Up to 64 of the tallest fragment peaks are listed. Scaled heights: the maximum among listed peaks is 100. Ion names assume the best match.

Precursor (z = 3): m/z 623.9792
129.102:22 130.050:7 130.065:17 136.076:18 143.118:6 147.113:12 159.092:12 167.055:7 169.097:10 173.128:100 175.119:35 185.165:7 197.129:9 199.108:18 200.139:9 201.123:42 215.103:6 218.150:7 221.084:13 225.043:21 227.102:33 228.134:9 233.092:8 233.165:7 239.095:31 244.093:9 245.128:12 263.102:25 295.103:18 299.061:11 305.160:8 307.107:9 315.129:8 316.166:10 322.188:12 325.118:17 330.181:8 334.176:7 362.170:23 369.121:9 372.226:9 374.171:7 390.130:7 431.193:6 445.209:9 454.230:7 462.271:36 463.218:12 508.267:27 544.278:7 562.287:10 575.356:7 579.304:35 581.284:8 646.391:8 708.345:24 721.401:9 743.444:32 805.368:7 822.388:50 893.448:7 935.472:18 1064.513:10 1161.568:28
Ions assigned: {"y_1 +R": 175.119, "y_2 +F": 322.188, "y_3 +W": 508.267, "y_4 +A": 579.304, "y_5 +E": 708.345, "y_6 +N": 822.388, "y_7 +I": 935.472, "y_8 +E": 1064.513, "y_9 +P": 1161.568, "y_9²⁺": 581.284, "b_2 +SL": 201.123, "b_4 +FD": 463.218, "b_5 +V": 562.287, "y_2-NH3": 305.160, "y_6-NH3": 805.368, "b_3-H2O": 330.181, "b_4-H2O": 445.209, "b_5-H2O": 544.278, "a_2": 173.128, "internal PE-CO": 199.108, "internal IN-CO": 200.139, "internal DV": 215.103, "internal PE": 227.102, "internal IN": 228.134, "internal NE": 244.093, "internal FP": 245.128, "internal FD": 263.102, "internal NEA": 315.129, "internal FDV": 362.170, "internal FPE": 374.171, "internal PEIN": 454.230, "immonium W": 159.092}
Call: SLFDVFPEINEAWFR
Conf.: firm, 99%
Mods: none
Bonds covered: 12 of 14
Source protein: PAS domain-containing protein (VSAL_II0602, B6ERM3)
Precursor neutral mass: 1868.916 Da

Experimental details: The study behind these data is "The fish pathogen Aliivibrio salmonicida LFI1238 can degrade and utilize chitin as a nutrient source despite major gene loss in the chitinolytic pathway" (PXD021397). Taxonomy: Aliivibrio salmonicida LFI1238. Protease: trypsin. The mass spectrometer used was Q Exactive, with HCD as the fragmentation method.